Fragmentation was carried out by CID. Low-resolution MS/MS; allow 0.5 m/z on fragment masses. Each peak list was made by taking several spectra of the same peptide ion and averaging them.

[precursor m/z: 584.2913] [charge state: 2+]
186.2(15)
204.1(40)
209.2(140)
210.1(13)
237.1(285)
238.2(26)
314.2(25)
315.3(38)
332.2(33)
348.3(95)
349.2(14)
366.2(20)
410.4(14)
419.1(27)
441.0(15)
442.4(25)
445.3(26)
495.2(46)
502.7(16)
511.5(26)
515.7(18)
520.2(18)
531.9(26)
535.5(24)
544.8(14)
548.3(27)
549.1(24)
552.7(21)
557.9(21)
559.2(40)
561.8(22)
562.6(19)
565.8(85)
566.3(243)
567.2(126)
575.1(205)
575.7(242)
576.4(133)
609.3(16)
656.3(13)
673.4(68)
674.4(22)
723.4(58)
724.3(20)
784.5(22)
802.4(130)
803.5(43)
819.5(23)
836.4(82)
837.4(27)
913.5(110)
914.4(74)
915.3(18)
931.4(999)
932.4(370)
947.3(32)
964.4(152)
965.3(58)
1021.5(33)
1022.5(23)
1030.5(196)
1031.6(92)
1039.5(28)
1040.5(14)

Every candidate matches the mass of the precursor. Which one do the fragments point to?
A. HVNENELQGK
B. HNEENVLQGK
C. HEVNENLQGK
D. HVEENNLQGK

D fits best. Matched b and y ions: 13 for A, 12 for B, 15 for C and 19 for D.

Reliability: 99%
Assignments:
y2: 204.1
y3: 332.2
y4: 445.3
y6: 673.4
y7: 802.4
y8: 931.4
y9: 1030.5
b2: 237.1
b3: 366.2
b4: 495.2
b5: 609.3
b6: 723.4
b7: 836.4
b8: 964.4
b9: 1021.5
y3-H2O: 314.2
y8-H2O: 913.5
a2: 209.2
precursor-H2O++: 575.1
y6 M+1: 674.4
b6 M+1: 724.3
y7 M+1: 803.5
b7 M+1: 837.4
y8 M+1: 932.4
b8 M+1: 965.3
b9 M+1: 1022.5
y9 M+1: 1031.6